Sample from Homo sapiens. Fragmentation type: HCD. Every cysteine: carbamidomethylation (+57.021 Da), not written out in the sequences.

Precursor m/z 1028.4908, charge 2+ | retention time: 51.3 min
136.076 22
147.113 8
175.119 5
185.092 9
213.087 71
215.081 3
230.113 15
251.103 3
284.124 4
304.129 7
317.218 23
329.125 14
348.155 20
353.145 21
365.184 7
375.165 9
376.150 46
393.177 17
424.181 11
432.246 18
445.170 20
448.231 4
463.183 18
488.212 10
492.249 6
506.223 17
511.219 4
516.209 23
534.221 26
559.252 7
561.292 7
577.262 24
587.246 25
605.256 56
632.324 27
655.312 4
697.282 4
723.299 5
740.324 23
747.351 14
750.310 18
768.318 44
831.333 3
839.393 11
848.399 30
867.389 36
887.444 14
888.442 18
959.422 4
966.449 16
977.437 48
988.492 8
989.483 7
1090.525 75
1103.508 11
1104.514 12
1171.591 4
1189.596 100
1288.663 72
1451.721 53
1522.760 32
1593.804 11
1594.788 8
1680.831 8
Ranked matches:
1) PDYSAAYVVIETDAEDGIK	very high
Calculated monoisotopic mass: 2054.9684 Da; Precursor mass error: -0.7 ppm; Intensity explained: 84%; Bond coverage: 16 of 18; Organism: Homo sapiens; Neutral mass: 2054.967 Da; Residues the ladder does not order: P1-D2, G17-I18
Identified fragments:
y1: 147.113
y3: 317.218
y4: 432.246
y5: 561.292
y6: 632.324
y7: 747.351
y8: 848.399
y9: 977.437
y10: 1090.525
y11: 1189.596
y12: 1288.663
y13: 1451.721
y14: 1522.760
y15: 1593.804
y16: 1680.831
b2: 213.087
b3: 376.150
b4: 463.183
b5: 534.221
b6: 605.256
b7: 768.318
b8: 867.389
b9: 966.449
y9-H2O: 959.422
y11-H2O: 1171.591
b4-H2O: 445.170
b5-H2O: 516.209
b6-H2O: 587.246
b7-H2O: 750.310
a2: 185.092
a3: 348.155
a5: 506.223
a6: 577.262
a7: 740.324
a8: 839.393
SAA internal: 230.113
YS internal: 251.103
YSAA internal: 393.177
Y immonium: 136.076